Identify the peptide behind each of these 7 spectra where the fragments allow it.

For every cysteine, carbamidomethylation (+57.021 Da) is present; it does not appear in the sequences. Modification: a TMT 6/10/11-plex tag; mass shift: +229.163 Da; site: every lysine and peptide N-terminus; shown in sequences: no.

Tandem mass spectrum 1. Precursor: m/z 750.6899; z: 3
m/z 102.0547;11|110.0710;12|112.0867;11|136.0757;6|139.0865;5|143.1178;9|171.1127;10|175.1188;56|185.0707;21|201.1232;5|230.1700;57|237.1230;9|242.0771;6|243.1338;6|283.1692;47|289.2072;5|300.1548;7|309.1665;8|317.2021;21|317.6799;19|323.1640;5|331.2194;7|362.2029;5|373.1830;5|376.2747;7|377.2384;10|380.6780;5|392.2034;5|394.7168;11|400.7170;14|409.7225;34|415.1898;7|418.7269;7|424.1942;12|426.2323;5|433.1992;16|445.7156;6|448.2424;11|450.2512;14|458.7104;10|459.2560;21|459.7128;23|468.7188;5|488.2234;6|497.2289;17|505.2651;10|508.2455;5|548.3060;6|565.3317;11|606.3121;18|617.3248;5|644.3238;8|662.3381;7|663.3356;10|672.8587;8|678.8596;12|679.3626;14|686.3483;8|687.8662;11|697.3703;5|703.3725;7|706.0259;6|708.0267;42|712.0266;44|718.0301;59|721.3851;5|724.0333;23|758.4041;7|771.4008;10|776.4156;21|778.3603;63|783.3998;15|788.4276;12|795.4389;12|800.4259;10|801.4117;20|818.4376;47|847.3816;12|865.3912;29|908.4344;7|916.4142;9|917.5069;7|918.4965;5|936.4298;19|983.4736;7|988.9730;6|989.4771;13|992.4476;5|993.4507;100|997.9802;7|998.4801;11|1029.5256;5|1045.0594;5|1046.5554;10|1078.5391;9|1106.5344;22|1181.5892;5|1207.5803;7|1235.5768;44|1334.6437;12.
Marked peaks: 993.45 is b9; 778.36 is b6; 718.03 is p-H3PO4+++; 230.17 is intact tag; 175.12 is y1; 283.17 is y4++; 818.44 is y7-H3PO4; 1235.58 is b11; 409.72 is y7-H3PO4++; 865.39 is b7; 1106.53 is b10; 317.20 is b1; 459.26 is y8-H3PO4++; 936.43 is b8; 317.68 is y5-H3PO4++; 606.31 is b4; 989.48 is b18-H3PO4++; 110.07 is imm(H); 847.38 is b7-H2O; 1334.64 is b12; 112.09 is imm(R-NH3); 565.33 is y4; 448.24 is b2; 102.05 is imm(E); 687.87 is y13-H3PO4++; 458.71 is y7++; 663.34 is b5; 1046.56 is y9-H3PO4; 171.11 is internal GL; 505.27 is b3; 916.41 is y7; 143.12 is internal GL-CO; 1078.54 is a10; 1207.58 is a11; 917.51 is y8-H3PO4; 331.22 is y2; 908.43 is a8; 300.15 is internal GLE; 548.31 is y4-NH3; 243.13 is internal LE; 721.39 is y6-H3PO4; 289.21 is a1; 508.25 is y8++
Proposed sequence: SMGTGDSAGLEVPSS[Phospho]PHRR, 95%; else SMGTGDSAGLEVPS[Phospho]SPHRR, 5%
Modified residues: phosphorylation on S15
Neutral mass: 2249.048 Da

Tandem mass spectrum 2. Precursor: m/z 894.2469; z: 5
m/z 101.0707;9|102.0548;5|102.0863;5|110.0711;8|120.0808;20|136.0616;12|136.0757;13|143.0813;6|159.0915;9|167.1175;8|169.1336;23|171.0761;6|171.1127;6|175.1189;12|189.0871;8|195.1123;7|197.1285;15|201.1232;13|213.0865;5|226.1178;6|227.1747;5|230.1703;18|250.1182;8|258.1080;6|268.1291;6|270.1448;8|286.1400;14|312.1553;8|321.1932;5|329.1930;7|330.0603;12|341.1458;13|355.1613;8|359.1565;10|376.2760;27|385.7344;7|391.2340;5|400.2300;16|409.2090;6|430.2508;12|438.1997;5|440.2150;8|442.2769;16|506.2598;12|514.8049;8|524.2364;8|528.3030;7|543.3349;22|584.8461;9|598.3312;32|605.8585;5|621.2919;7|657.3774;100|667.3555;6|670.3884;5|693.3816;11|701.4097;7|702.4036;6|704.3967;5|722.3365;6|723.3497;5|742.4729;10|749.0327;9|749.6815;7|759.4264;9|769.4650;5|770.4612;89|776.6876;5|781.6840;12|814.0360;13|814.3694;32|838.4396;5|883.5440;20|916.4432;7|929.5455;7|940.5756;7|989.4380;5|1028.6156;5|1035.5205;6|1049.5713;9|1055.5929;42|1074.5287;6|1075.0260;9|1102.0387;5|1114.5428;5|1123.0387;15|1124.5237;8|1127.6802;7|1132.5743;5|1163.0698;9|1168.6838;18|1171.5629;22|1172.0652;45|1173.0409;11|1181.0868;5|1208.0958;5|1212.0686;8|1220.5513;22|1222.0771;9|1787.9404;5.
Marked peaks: 657.38 is b4; 770.46 is b5; 1172.07 is y21-H3PO4++ 13C; 1055.59 is b8; 598.33 is y5; 814.37 is y21+++ 13C; 169.13 is internal PV-CO; 1220.55 is y21++; 543.33 is b3; 1171.56 is y21-H3PO4++; 883.54 is b6; 230.17 is intact tag; 1168.68 is b9; 400.23 is y3; 1123.04 is y20-H3PO4++; 197.13 is internal PV; 286.14 is internal IGD; 814.04 is y21+++; 201.12 is internal IS; 430.25 is b2; 506.26 is internal PPPVD; 781.68 is y20+++; 175.12 is y1; 101.07 is imm(Q); 159.09 is imm(W); 167.12 is internal PP-CO; 110.07 is imm(H); 189.09 is internal ST; 312.16 is internal PVD; 524.24 is internal PPVDD; 940.58 is b7; 621.29 is internal PPPVDD; 195.11 is internal PP; 667.36 is y6-H3PO4; 226.12 is internal PQ; 409.21 is internal PPVD; 171.08 is internal ST-H2O; 171.11 is internal IG; 391.23 is internal PVPP; 227.17 is internal II; 102.05 is imm(E)
Proposed sequence: EALNIIGDISTSTVSTPVPPPVDDTWLQNTSSHS[Phospho]PTPQR, 80%
Neutral mass: 4466.198 Da

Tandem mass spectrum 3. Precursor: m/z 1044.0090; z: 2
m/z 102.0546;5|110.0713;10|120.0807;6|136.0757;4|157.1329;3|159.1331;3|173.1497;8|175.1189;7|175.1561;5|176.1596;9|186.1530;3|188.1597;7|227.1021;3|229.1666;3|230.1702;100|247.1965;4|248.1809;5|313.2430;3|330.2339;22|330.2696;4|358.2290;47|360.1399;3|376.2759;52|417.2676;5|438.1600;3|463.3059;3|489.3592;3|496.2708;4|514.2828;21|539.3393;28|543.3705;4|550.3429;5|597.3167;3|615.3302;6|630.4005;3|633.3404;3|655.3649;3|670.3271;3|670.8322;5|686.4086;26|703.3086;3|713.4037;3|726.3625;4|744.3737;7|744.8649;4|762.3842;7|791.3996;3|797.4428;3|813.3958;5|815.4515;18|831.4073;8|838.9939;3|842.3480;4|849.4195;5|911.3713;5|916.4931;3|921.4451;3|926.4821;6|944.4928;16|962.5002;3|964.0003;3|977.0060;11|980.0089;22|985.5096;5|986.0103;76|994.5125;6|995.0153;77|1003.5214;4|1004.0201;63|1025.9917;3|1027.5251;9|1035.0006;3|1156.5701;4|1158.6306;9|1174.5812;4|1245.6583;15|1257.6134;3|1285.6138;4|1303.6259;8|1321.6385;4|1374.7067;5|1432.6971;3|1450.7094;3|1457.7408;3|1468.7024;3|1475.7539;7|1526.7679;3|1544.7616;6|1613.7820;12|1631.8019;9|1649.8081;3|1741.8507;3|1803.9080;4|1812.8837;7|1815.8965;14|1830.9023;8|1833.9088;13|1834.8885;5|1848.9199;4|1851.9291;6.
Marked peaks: 230.17 is intact tag; 995.02 is p-H3PO4++; 376.28 is y1; 358.23 is b1; 539.34 is y2; 686.41 is y3; 330.23 is a1; 514.28 is b3-H3PO4; 815.45 is y4; 944.49 is y5; 1245.66 is y8; 1158.63 is y7; 1631.80 is y12-H3PO4; 1027.53 is y6-H2O; 1303.63 is b10-H3PO4; 831.41 is b6-H3PO4; 744.37 is b5-H3PO4; 1475.75 is y10; 1544.76 is y11-H3PO4; 120.08 is imm(F); 615.33 is b4-H3PO4; 926.48 is y5-H2O; 102.05 is imm(E); 911.37 is b6-H2O; 417.27 is a2; 1374.71 is y9; 136.08 is imm(Y); 1174.58 is b9-H3PO4; 842.35 is b5; 360.14 is internal TEE; 1035.00 is p-H2O++; 1457.74 is y10-H2O; 797.44 is y4-H2O
Proposed sequence: QSS[Phospho]TESITEEFYK, 85%; else QS[Phospho]STESITEEFYK, 10%
Modified residues: phosphorylation on S3
Neutral mass: 2086.003 Da

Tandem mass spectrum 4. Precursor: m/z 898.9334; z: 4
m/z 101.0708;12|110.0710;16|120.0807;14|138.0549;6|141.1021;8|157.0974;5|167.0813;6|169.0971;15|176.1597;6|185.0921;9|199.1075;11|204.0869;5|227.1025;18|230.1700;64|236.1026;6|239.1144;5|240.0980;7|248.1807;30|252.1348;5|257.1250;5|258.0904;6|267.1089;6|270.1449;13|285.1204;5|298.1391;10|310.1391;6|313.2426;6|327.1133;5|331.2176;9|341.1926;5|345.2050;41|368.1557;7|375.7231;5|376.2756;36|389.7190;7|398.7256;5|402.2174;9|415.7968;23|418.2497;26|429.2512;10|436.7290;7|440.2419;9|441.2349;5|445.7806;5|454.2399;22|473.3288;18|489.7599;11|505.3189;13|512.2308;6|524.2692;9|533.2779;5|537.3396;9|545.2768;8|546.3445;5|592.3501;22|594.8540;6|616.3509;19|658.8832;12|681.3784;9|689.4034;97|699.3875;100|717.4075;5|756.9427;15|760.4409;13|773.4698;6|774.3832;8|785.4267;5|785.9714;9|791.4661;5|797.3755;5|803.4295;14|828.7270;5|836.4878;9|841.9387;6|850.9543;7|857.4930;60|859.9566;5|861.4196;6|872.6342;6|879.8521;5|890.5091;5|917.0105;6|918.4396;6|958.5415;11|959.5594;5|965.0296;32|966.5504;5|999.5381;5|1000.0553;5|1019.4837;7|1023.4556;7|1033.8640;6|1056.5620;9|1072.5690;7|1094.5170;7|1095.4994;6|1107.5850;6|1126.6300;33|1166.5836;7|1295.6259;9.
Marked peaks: 699.39 is b5-H3PO4; 689.40 is y4; 230.17 is intact tag; 857.49 is y6; 345.21 is y4++; 376.28 is y1; 1126.63 is y9; 965.03 is y14++; 418.25 is b2; 592.35 is y3; 616.35 is b4; 227.10 is internal PE; 169.10 is internal PA; 803.43 is internal PCTSK; 505.32 is y2; 760.44 is y5; 270.14 is internal PAT; 958.54 is y7; 199.11 is internal PT; 298.14 is internal PEA; 429.25 is y6++; 836.49 is y12++; 185.09 is internal SP; 1056.56 is y16-H3PO4++; 331.22 is b1; 785.97 is y11++; 141.10 is internal PA-CO; 1023.46 is b7; 258.09 is internal PC; 167.08 is internal SP-H2O; 999.54 is y15-H3PO4++; 546.34 is internal TSK; 252.13 is internal PAT-H2O; 157.10 is internal SP-CO
Proposed sequence: TSPTT[Phospho]PEASTTNS[Phospho]PCTSKPATPAPSEK, 90%
Modified residues: phosphorylation on T5 and phosphorylation on S13
Neutral mass: 3591.704 Da

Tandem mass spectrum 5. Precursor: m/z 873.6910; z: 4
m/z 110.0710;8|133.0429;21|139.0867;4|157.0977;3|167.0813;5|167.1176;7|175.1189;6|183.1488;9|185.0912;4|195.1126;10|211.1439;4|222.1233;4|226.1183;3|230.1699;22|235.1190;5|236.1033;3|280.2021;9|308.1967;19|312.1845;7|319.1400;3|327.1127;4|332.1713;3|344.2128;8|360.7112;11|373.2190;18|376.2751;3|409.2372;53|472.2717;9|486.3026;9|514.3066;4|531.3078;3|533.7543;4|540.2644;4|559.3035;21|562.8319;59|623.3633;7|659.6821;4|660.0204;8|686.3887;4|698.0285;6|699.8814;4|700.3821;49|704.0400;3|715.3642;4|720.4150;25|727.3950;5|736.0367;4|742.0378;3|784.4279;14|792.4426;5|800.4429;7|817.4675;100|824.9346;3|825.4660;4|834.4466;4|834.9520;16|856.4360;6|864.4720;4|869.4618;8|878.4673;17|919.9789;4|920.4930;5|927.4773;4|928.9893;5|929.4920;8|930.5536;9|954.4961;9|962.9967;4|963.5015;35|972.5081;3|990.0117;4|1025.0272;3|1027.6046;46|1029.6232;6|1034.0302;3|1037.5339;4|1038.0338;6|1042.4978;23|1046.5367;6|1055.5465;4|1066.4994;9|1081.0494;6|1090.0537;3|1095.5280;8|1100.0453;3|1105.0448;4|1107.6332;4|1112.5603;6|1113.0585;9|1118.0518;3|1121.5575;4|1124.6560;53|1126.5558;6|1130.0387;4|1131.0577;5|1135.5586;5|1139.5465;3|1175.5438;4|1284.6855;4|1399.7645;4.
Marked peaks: 817.47 is y7; 562.83 is y10++; 409.24 is y7++; 1124.66 is y10; 700.38 is b9++; 1027.60 is y9; 963.50 is b15-H3PO4++; 720.42 is y6; 1042.50 is b8; 230.17 is intact tag; 559.30 is b3; 133.04 is imm(C(cam)); 308.20 is internal PPL; 373.22 is y3; 878.47 is b13++; 834.95 is b12++; 784.43 is b11++; 360.71 is y6++; 195.11 is internal PP; 486.30 is y4; 183.15 is internal PL-CO; 930.55 is y8; 472.27 is b2; 344.21 is b1; 929.49 is b14++ 13C; 869.46 is b13-H2O++; 1095.53 is b17-H2O++; 110.07 is imm(H); 312.18 is y5++; 800.44 is y7-NH3; 167.12 is internal PP-CO; 623.36 is y5; 856.44 is b6; 175.12 is y1; 167.08 is internal SP-H2O; 235.12 is internal PH; 727.40 is b5; 928.99 is b14++; 1135.56 is b18-H3PO4++; 211.14 is internal PL; 514.31 is y9++; 1399.76 is b9; 1175.54 is b18-H2O++; 919.98 is b14-H2O++; 1107.63 is y10-NH3; 1055.55 is b17-H3PO4++; 1284.69 is y11; 927.48 is b7; 185.09 is internal SP; 531.31 is a3; 332.17 is internal PPH; 157.10 is internal SP-CO
Proposed sequence: NQSPAEADKPATSTS[Phospho]PSCPPLPPHLPTR, 70%; else NQSPAEADKPATSTSPS[Phospho]CPPLPPHLPTR, 20%; else NQSPAEADKPATST[Phospho]SPSCPPLPPHLPTR, 5%
Neutral mass: 3490.735 Da

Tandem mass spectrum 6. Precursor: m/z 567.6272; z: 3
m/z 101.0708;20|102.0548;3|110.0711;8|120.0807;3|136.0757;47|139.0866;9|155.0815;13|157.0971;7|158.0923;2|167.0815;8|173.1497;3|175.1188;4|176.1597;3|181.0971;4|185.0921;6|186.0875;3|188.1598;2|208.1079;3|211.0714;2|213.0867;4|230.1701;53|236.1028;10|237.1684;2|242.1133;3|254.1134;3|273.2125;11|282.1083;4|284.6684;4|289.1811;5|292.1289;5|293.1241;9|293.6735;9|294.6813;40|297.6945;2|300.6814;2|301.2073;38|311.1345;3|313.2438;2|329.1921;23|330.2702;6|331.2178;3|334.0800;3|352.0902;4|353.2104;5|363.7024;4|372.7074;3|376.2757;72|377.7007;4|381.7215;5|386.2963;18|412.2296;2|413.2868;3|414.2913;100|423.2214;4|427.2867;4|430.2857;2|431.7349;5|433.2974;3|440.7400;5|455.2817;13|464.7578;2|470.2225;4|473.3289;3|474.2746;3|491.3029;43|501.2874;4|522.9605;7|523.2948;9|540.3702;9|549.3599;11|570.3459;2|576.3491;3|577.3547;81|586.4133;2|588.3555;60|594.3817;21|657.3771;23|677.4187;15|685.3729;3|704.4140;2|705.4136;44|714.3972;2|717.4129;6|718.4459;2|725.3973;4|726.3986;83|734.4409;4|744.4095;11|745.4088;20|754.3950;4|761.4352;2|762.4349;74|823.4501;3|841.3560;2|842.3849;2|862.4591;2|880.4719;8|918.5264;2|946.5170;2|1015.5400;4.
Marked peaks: 414.29 is b2; 577.35 is b3; 762.43 is b5; 376.28 is y1; 588.36 is y3; 230.17 is intact tag; 136.08 is imm(Y); 705.41 is b4; 491.30 is y2; 294.68 is y3++; 301.21 is b1; 329.19 is y4-H3PO4++; 657.38 is y4-H3PO4; 101.07 is imm(Q); 745.41 is b5-NH3; 386.30 is a2; 677.42 is a4; 155.08 is internal GP; 549.36 is a3; 273.21 is a1; 167.08 is internal PS-H2O; 157.10 is internal PS-CO; 185.09 is internal PS; 292.13 is internal YQ; 1015.54 is b8-H3PO4; 734.44 is a5; 470.22 is y6++; 352.09 is internal PSS[Phospho]; 213.09 is internal PD; 372.71 is y5-H3PO4++; 186.09 is internal QG; 474.27 is y2-NH3; 334.08 is internal PSS[Phospho]-H2O; 242.11 is internal GPS; 842.38 is y5; 158.09 is internal QG-CO; 570.35 is y3-H2O; 918.53 is a7; 946.52 is b7
Proposed sequence: AIYQGPSS[Phospho]PDK, 99%
Modified residues: phosphorylation on S8
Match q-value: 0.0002
Neutral mass: 1699.860 Da

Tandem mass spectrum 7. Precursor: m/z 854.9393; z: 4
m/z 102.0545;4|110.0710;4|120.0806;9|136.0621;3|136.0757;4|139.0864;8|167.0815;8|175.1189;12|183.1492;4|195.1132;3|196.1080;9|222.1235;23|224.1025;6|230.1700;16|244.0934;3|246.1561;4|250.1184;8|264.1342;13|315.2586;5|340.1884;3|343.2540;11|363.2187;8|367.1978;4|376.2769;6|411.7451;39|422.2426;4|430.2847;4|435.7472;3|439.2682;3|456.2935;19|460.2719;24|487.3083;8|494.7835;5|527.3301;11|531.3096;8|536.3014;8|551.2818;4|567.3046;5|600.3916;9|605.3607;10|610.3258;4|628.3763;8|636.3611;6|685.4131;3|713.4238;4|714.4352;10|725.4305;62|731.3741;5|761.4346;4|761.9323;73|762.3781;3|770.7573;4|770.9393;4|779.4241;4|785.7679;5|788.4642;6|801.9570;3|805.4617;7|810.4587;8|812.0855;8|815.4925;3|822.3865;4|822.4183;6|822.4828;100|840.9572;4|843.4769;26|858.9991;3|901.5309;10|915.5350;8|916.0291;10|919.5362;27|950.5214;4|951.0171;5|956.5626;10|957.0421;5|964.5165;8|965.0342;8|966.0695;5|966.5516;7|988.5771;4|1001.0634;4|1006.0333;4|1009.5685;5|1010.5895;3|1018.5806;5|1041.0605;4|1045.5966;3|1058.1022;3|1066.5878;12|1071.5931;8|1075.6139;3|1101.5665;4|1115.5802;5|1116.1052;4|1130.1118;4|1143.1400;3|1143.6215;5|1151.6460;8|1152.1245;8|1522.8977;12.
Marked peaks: 822.48 is y8; 761.93 is b12-H3PO4++; 725.43 is y7; 411.75 is y8++; 919.54 is y9; 843.48 is b6; 460.27 is y9++; 456.29 is y4; 230.17 is intact tag; 1066.59 is b18-H3PO4++; 175.12 is y1; 343.25 is b1; 527.33 is y5; 714.44 is b5; 956.56 is b7; 916.03 is b15-H3PO4++ 13C; 901.53 is y9-H2O; 605.36 is b9++; 120.08 is imm(F); 600.39 is b4; 363.22 is y7++; 628.38 is y6; 964.52 is b15++; 810.46 is b13-H3PO4++; 487.31 is b3; 915.54 is b15-H3PO4++; 805.46 is y8-NH3; 494.78 is y10-H3PO4++; 1009.57 is b17-H3PO4++; 1115.58 is b18++; 315.26 is a1; 102.05 is imm(E); 430.28 is b2; 1006.03 is b16-H2O++; 367.20 is internal PPTA; 246.16 is y2; 244.09 is internal NE; 340.19 is internal EIP; 195.11 is internal PP; 439.27 is y4-NH3
Proposed sequence: LSGINEIPRPFS[Phospho]PPITSNTS[Phospho]PPPTAPLAR, 98%
Modified residues: phosphorylation on S12 and phosphorylation on S20
Neutral mass: 3415.728 Da

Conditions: Source organism: Rattus norvegicus. The proteins underwent trypsin digestion. Mass spectrometer: LTQ Orbitrap Elite.